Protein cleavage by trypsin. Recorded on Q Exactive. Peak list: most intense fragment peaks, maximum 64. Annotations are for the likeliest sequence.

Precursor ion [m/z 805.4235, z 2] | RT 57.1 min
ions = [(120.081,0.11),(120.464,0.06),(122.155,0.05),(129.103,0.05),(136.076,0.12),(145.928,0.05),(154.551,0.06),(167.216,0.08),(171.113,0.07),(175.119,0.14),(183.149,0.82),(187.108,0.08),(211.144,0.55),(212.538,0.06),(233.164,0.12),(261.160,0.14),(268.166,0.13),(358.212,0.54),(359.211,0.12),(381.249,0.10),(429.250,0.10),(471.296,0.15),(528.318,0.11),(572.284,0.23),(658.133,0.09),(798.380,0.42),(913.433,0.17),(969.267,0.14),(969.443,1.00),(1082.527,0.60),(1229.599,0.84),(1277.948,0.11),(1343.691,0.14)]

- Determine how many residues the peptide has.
  Its length is 14 residues.

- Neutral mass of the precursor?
  1608.832 Da, calculated as (m/z − 1.00728) × 2.

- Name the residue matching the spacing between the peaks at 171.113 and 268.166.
  It works out to 97.053, which fits proline (P) (residue mass 97.053).

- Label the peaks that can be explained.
  y1 +R 175.119, y4 +AYY 572.284, y6 +PE 798.380, y8 +GN 969.443, y9 +I 1082.527, y10 +F 1229.599, b2 +VA 171.113, b3 +P 268.166, b4 +I 381.249, b5 +F 528.318, internal PI-CO 183.149, internal PI 211.144, internal IF-CO 233.164, internal IF 261.160, internal PIF 358.212, internal APIF 429.250, internal PIFI 471.296, immonium F 120.081, immonium Y 136.076

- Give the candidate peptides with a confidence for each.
  - VAPIFIGNPEAYYR 0.99

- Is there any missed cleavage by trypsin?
  No missed sites.